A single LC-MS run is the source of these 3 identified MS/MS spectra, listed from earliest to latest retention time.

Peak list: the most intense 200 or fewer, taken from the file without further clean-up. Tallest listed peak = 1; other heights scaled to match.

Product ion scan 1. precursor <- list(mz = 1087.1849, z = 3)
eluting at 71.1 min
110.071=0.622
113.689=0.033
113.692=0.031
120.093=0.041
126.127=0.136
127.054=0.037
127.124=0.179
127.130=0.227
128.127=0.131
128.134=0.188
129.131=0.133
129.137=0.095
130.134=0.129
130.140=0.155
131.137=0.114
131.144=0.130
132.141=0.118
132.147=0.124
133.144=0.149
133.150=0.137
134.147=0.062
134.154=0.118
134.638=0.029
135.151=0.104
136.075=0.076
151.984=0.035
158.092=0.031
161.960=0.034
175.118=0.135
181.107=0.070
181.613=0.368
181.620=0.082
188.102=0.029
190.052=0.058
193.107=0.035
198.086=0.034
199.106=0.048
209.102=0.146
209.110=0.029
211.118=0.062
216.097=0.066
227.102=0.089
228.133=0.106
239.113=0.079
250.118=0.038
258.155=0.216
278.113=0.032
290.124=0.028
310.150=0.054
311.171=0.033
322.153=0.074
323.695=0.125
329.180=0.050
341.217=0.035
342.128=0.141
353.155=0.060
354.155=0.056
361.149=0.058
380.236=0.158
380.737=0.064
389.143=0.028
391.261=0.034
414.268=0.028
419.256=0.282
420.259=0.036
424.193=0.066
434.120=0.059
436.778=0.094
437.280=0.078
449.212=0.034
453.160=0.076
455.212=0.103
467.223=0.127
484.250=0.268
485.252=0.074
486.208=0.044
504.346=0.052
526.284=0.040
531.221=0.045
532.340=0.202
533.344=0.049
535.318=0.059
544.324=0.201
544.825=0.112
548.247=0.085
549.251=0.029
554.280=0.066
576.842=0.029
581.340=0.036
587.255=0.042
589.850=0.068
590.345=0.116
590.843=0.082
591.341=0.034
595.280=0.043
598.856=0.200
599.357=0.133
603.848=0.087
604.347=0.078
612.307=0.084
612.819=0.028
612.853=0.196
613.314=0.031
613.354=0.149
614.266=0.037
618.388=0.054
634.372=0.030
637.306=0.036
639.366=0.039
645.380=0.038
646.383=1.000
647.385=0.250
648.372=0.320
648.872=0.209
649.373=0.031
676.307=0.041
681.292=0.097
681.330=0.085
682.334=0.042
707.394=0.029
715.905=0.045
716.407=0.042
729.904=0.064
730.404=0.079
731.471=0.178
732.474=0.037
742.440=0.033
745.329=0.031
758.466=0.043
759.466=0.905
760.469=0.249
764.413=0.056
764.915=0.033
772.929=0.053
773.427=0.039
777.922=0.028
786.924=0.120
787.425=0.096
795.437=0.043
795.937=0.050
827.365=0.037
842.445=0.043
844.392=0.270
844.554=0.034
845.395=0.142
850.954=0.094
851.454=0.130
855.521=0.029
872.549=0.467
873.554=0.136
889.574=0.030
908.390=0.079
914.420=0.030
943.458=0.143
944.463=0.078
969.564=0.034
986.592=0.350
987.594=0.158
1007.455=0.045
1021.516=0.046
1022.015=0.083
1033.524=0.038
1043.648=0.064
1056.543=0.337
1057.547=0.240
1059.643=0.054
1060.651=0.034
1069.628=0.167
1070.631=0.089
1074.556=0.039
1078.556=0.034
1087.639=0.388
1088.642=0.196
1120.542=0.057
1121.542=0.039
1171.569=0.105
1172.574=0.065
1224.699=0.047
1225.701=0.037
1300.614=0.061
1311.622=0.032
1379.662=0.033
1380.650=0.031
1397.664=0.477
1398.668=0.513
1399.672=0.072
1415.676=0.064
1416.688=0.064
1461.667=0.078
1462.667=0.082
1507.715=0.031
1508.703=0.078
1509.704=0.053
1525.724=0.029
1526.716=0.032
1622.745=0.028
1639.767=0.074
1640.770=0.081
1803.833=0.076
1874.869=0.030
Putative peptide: [TMTpro]-NLNIINTHAYNQPEDLVYS[Phospho]QPEM[Oxidation]R - almost certain
Precursor error: -0.4 ppm | Neutral mass: 3258.533 Da
Assignments:
110.071 → imm(H)
126.127 → tag reporter
127.124 → tag reporter
127.130 → tag reporter
128.127 → tag reporter
128.134 → tag reporter
129.131 → tag reporter
129.137 → tag reporter
130.134 → tag reporter
130.140 → tag reporter
131.137 → tag reporter
131.144 → tag reporter
132.141 → tag reporter
132.147 → tag reporter
133.144 → tag reporter
133.150 → tag reporter
134.147 → tag reporter
134.154 → tag reporter
135.151 → tag reporter
136.075 → imm(Y)
158.092 → y1-NH3
175.118 → y1
181.107 → internal HA-CO
188.102 → internal NT-CO
198.086 → internal NT-H2O
199.106 → internal PE-CO
209.102 → internal HA
211.118 → internal TH-CO
216.097 → internal NT
227.102 → internal PE
228.133 → internal LN
239.113 → internal TH
250.118 → internal YN-CO
258.155 → y2-CH4SO
278.113 → internal YN
310.150 → internal THA
311.171 → internal INT-H2O
322.153 → y2
329.180 → internal INT
341.217 → internal LNI
342.128 → internal PED
353.155 → internal NTH
391.261 → a1
419.256 → b1
420.259 → b1 13C
424.193 → internal NTHA
455.212 → internal PEDL
484.250 → y4-CH4SO
485.252 → y4-CH4SO 13C
486.208 → internal HAYN
504.346 → a2
531.221 → y4-NH3
532.340 → b2
533.344 → b2 13C
548.247 → y4
549.251 → y4 13C
554.280 → internal PEDLV
603.848 → b8-H2O²⁺
604.347 → b8-H2O²⁺ 13C
612.307 → y5-CH4SO
612.853 → b8²⁺
613.314 → y5-CH4SO 13C
613.354 → b8²⁺ 13C
618.388 → a3
639.366 → b9-H2O²⁺
646.383 → b3
647.385 → b3 13C
648.372 → b9²⁺
648.872 → b9²⁺ 13C
649.373 → b9²⁺ 13C2
676.307 → y5
729.904 → b10²⁺
730.404 → b10²⁺ 13C
731.471 → a4
732.474 → a4 13C
742.440 → b4-NH3
745.329 → y6-H3PO4
759.466 → b4
760.469 → b4 13C
777.922 → b11-H2O²⁺
786.924 → b11²⁺
787.425 → b11²⁺ 13C
842.445 → b12-NH3²⁺
844.554 → a5
850.954 → b12²⁺
851.454 → b12²⁺ 13C
855.521 → b5-NH3
872.549 → b5
873.554 → b5 13C
908.390 → y7-H3PO4
969.564 → b6-NH3
986.592 → b6
987.594 → b6 13C
1007.455 → y8-H3PO4
1021.516 → b15²⁺
1022.015 → b15²⁺ 13C
1069.628 → b7-H2O
1070.631 → b7-H2O 13C
1120.542 → y9-H3PO4
1121.542 → y9-H3PO4 13C
1224.699 → b8
1225.701 → b8 13C
1461.667 → y12-H3PO4
1462.667 → y12-H3PO4 13C

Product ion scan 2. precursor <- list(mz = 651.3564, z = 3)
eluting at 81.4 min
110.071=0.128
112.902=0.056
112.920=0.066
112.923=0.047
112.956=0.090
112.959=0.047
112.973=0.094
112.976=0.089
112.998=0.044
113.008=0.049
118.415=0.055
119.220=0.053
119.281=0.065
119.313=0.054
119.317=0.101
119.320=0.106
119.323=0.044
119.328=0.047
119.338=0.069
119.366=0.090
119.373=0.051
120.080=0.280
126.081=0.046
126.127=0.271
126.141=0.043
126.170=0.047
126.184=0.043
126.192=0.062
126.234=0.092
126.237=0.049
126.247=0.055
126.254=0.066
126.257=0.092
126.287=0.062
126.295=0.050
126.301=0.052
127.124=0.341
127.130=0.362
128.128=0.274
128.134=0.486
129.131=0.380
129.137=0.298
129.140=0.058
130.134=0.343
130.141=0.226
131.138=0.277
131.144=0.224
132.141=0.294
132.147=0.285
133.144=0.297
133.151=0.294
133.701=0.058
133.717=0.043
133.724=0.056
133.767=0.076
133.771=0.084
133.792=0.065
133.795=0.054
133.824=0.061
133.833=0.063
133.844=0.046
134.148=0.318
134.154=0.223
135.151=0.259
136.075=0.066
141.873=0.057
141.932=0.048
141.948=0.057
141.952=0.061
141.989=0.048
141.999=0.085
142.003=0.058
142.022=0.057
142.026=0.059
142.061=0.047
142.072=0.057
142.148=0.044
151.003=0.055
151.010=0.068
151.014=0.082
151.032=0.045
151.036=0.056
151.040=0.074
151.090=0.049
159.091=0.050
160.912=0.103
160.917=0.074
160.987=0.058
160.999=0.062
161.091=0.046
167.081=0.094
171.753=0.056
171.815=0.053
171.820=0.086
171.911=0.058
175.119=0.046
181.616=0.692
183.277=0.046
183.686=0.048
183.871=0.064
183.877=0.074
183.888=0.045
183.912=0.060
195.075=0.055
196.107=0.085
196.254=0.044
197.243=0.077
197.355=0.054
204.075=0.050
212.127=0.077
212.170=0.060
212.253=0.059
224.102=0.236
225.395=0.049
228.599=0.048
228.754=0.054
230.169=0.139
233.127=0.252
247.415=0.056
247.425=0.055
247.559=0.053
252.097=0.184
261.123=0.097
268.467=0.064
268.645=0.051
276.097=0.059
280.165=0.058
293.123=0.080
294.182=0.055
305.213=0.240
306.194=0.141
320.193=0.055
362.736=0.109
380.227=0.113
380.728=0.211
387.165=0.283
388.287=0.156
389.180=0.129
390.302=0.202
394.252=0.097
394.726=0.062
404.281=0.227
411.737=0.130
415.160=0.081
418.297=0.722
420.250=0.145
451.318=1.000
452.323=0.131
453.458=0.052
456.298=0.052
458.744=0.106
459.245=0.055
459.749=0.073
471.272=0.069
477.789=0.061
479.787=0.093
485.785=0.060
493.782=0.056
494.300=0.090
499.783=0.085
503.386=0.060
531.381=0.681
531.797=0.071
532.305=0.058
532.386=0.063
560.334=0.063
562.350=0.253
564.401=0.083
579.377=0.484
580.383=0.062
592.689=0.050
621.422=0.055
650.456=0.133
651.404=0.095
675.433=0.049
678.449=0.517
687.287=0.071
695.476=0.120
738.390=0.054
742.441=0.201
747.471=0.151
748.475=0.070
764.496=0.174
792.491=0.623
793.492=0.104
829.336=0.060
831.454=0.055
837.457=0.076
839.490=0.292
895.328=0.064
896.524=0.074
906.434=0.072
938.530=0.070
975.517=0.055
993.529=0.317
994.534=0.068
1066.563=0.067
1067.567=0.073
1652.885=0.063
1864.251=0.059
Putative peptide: [TMTpro]-LLFNPS[Phospho]GPYQK[TMTpro] - almost certain
Precursor error: +0.4 ppm | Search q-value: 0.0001 | Neutral mass: 1951.047 Da
Assignments:
120.080 → imm(F)
126.127 → tag reporter
127.124 → tag reporter
127.130 → tag reporter
128.128 → tag reporter
128.134 → tag reporter
129.131 → tag reporter
129.137 → tag reporter
129.140 → tag reporter
130.134 → tag reporter
130.141 → tag reporter
131.138 → tag reporter
131.144 → tag reporter
132.141 → tag reporter
132.147 → tag reporter
133.144 → tag reporter
133.151 → tag reporter
134.148 → tag reporter
134.154 → tag reporter
135.151 → tag reporter
136.075 → imm(Y)
233.127 → internal PY-CO
261.123 → internal PY
305.213 → whole tag
389.180 → internal PYQ
390.302 → a1
411.737 → y4-NH3²⁺
418.297 → b1
420.250 → y4²⁺
451.318 → y1
452.323 → y1 13C
503.386 → a2
531.381 → b2
531.797 → y7-H3PO4²⁺
532.386 → b2 13C
562.350 → y2-NH3
579.377 → y2
580.383 → y2 13C
678.449 → b3
742.441 → y3
764.496 → a4
792.491 → b4
793.492 → b4 13C
839.490 → y4

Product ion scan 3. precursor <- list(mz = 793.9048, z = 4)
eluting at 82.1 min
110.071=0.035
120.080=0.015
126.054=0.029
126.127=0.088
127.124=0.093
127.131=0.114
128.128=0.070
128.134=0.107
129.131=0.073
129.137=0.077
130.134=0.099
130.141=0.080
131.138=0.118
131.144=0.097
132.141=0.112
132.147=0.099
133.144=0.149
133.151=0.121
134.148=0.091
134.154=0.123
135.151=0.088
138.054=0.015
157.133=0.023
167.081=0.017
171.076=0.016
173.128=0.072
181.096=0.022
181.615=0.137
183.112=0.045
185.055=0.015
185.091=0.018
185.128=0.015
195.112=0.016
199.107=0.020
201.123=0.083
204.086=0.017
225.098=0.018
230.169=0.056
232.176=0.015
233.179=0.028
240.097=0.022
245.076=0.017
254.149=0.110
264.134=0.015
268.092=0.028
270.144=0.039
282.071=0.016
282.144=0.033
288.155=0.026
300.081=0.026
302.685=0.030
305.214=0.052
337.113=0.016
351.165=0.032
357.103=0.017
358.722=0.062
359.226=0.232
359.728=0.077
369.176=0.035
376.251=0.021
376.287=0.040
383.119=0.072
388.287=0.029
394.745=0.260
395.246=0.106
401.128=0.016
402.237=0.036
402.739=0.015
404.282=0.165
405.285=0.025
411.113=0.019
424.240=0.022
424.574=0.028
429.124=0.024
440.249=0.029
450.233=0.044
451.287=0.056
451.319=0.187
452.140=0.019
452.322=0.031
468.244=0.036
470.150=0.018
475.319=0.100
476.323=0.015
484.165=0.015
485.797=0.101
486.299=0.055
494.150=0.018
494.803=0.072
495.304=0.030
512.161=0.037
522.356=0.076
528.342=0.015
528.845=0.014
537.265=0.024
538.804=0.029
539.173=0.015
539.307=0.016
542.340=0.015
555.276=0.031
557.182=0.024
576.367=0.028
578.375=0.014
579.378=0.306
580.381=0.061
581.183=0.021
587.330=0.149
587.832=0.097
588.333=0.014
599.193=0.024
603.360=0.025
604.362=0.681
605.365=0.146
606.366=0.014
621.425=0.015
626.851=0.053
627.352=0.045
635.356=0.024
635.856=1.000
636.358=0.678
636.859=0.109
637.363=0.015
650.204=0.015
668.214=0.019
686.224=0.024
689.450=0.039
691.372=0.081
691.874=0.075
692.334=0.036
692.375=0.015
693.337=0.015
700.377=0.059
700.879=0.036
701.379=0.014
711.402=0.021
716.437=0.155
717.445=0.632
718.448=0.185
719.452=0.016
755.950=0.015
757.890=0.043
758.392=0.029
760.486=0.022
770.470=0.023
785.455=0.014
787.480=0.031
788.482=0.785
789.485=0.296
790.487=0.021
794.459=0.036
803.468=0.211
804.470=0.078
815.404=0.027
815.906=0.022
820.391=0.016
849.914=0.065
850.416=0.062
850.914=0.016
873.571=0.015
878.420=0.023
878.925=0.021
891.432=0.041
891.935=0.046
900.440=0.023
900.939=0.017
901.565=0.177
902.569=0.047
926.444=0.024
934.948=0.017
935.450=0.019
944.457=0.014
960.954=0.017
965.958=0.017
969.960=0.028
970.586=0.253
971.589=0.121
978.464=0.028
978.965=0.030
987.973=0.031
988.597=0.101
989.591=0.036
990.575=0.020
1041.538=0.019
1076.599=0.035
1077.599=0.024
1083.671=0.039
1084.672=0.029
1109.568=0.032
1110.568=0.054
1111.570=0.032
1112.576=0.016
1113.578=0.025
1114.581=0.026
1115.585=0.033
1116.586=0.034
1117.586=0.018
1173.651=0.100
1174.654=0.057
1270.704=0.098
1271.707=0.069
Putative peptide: [TMTpro]-VAELALSLSSTS[Phospho]DDEPPSSVSHGAK[TMTpro] - highly likely; [TMTpro]-VAELALSLSST[Phospho]SDDEPPSSVSHGAK[TMTpro] - less likely
The site of the modification is ambiguous.
Precursor error: +2.1 ppm | Neutral mass: 3171.590 Da
Assignments, taking the likeliest candidate:
110.071 → imm(H)
126.127 → tag reporter
127.124 → tag reporter
127.131 → tag reporter
128.128 → tag reporter
128.134 → tag reporter
129.131 → tag reporter
129.137 → tag reporter
130.134 → tag reporter
130.141 → tag reporter
131.138 → tag reporter
131.144 → tag reporter
132.141 → tag reporter
132.147 → tag reporter
133.144 → tag reporter
133.151 → tag reporter
134.148 → tag reporter
134.154 → tag reporter
135.151 → tag reporter
157.133 → internal LA-CO
167.081 → internal PS-H2O
173.128 → internal LS-CO
183.112 → internal LS-H2O
185.091 → internal PS
185.128 → internal LA
195.112 → internal PP
201.123 → internal LS
225.098 → internal SH
245.076 → internal DE
264.134 → internal PPS-H2O
270.144 → internal SLS-H2O
282.144 → internal PPS
288.155 → internal SLS
305.214 → whole tag
358.722 → y4²⁺
369.176 → internal PPSS
376.287 → a1
402.237 → y5²⁺
402.739 → y5²⁺ 13C
404.282 → b1
405.285 → b1 13C
424.240 → y10³⁺
424.574 → y10³⁺ 13C
451.319 → y1
452.322 → y1 13C
468.244 → internal PPSSV
475.319 → b2
476.323 → b2 13C
522.356 → y2
538.804 → y8²⁺
539.307 → y8²⁺ 13C
555.276 → internal PPSSVS
576.367 → a3
579.378 → y3
580.381 → y3 13C
587.330 → y9²⁺
587.832 → y9²⁺ 13C
588.333 → y9²⁺ 13C2
604.362 → b3
605.365 → b3 13C
606.366 → b3 13C2
626.851 → y10-H2O²⁺
627.352 → y10-H2O²⁺ 13C
635.856 → y10²⁺
636.358 → y10²⁺ 13C
636.859 → y10²⁺ 13C2
637.363 → y10²⁺ 13C3
689.450 → a4
691.372 → y11-H2O²⁺
691.874 → y11-H2O²⁺ 13C
692.375 → y11-H2O²⁺ 13C2
700.377 → y11²⁺
700.879 → y11²⁺ 13C
701.379 → y11²⁺ 13C2
716.437 → y4
717.445 → b4
718.448 → b4 13C
719.452 → b4 13C2
757.890 → y12²⁺
758.392 → y12²⁺ 13C
760.486 → a5
770.470 → b5-H2O
785.455 → y5-H2O
788.482 → b5
789.485 → b5 13C
790.487 → b5 13C2
803.468 → y5
804.470 → y5 13C
815.404 → y13²⁺
815.906 → y13²⁺ 13C
849.914 → y14-H3PO4²⁺
850.416 → y14-H3PO4²⁺ 13C
850.914 → y14-H3PO4²⁺ 13C2
873.571 → a6
900.440 → y15-H3PO4²⁺
900.939 → y15-H3PO4²⁺ 13C
901.565 → b6
902.569 → b6 13C
970.586 → b7-H2O
971.589 → b7-H2O 13C
988.597 → b7
989.591 → b7 13C
1076.599 → y8
1077.599 → y8 13C
1083.671 → b8-H2O
1084.672 → b8-H2O 13C
1173.651 → y9
1174.654 → y9 13C
1270.704 → y10
1271.707 → y10 13C

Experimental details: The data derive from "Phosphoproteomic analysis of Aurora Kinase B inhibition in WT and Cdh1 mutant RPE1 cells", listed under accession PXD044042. Biological source: Homo sapiens. Enzymatic digestion was performed using trypsin. Peptides were fragmented with HCD and the spectra were recorded on Orbitrap Eclipse.